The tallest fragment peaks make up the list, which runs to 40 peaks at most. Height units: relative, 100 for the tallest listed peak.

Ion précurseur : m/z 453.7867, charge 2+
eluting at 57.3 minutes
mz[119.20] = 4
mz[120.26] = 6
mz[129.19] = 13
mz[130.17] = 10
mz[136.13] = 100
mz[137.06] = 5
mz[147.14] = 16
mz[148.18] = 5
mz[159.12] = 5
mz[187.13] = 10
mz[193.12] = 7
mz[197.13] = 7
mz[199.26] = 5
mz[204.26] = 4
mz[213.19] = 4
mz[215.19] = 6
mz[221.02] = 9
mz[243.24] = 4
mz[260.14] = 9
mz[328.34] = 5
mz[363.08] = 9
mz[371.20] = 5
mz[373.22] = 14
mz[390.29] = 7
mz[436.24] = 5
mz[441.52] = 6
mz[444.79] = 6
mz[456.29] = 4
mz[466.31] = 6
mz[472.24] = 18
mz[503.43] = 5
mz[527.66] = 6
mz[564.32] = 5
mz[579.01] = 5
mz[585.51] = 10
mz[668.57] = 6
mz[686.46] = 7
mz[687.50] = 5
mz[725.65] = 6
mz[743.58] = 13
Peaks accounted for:
129.19: y1-H2O
147.14: y1
193.12: a2
221.02: b2
260.14: y2
373.22: y3
444.79: parent-H2O²⁺
472.24: y4
585.51: y5
668.57: y6-H2O
686.46: y6
743.58: y7
Proposed sequence: YGTLVLLK 99%
PTMs: none; Formula: C44H75N9O11; Calculated mass: 905.5586 Da; Cleavages seen: 7 of 7; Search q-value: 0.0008; Measured neutral mass: 905.559 Da

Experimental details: In terms of species, the sample is from Methylorubrum extorquens PA1. The sample: strain: PA1; material: bacterial cells; setting: in planta (Arabidopsis thaliana phyllosphere). Protein digestion was performed with trypsin. MS2 spectra: HCD, acquired on Orbitrap Fusion. Fragment m/z values are accurate only to about 0.5.